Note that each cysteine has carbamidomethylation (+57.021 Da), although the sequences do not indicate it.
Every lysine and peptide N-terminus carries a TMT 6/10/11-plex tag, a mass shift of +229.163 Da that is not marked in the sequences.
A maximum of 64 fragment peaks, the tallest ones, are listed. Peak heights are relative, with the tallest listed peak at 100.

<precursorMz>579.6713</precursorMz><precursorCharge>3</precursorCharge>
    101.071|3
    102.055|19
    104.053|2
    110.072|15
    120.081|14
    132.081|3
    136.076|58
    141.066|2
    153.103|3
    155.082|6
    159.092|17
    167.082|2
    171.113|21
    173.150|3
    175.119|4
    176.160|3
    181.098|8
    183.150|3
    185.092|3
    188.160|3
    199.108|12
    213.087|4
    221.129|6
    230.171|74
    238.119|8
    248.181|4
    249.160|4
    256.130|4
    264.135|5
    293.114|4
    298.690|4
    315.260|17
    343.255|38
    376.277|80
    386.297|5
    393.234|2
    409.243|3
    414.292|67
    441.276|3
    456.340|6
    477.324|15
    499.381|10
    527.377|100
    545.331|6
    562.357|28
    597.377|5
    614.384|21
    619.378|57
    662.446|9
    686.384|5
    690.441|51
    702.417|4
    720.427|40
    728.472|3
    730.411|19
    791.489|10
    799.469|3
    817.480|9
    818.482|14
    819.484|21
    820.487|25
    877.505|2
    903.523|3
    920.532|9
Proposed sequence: IALYETPTGWK
Confidence in the match: 99%
Chemical formula: C77[13C]8H131N15[15N]2O21
Cleavages seen: 10 of 10
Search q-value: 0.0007
Species: Homo sapiens
Order taken from the database: none
Assignments:
- 102.055: imm E
- 136.076: imm Y
- 159.092: imm W
- 171.113: internal-TP-28
- 181.098: internal-TP-18
- 199.108: internal-TP
- 230.171: intact tag
- 238.119: internal-PTG-18
- 256.130: internal-PTG
- 293.114: internal-YE
- 315.260: a1
- 343.255: b1
- 376.277: y1
- 386.297: a2
- 409.243: y5^2+
- 414.292: b2
- 499.381: a3
- 527.377: b3
- 545.331: y2-17
- 562.357: y2
- 619.378: y3
- 662.446: a4
- 690.441: b4
- 702.417: y4-18
- 720.427: y4
- 791.489: a5
- 799.469: y5-18
- 817.480: y5
- 819.484: b5
- 920.532: b6

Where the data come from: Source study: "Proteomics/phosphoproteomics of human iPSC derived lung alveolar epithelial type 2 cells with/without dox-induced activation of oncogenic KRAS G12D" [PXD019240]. The sample was sourced from Homo sapiens. Proteins were digested with trypsin. The mass spectrometer used for acquisition was Q Exactive HF-X. The peak lists were processed by MaxQuant, which moves fragments of known charge to their 1+ m/z.